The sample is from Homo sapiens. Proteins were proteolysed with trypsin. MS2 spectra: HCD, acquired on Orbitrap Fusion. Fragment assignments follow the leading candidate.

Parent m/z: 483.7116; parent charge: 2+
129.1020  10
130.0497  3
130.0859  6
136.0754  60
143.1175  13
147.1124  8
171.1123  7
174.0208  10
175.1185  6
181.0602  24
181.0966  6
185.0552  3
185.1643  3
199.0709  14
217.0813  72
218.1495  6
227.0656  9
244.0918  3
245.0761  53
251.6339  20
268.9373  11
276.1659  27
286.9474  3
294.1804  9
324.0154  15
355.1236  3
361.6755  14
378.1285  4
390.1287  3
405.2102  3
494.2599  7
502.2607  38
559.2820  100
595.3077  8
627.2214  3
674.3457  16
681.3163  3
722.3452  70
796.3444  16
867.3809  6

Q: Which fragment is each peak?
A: 175.1185 is y1 +R, 276.1659 is y2 +T, 405.2102 is y3 +E, 502.2607 is y4 +P, 251.6339 is y4^2, 559.2820 is y5 +G, 722.3452 is y6 +Y, 361.6755 is y6^2, 245.0761 is b2 +DE, 227.0656 is b2-18, 390.1287 is b3-18, 217.0813 is a2, 136.0754 is Y immonium

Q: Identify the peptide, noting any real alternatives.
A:
- DEYGPETR: 99%

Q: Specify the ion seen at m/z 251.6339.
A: Peak at m/z 251.6339, assigned y4^2: the last 4 residues (PETR), charge 2+.

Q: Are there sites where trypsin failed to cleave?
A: Missed cleavages: none.

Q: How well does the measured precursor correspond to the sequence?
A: The calculated m/z comes out at 483.7118, for an error of -0.4 ppm.

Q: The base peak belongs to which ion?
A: Ion y5 is the peak at m/z 559.2820: the last 5 residues (GPETR), charge 1+.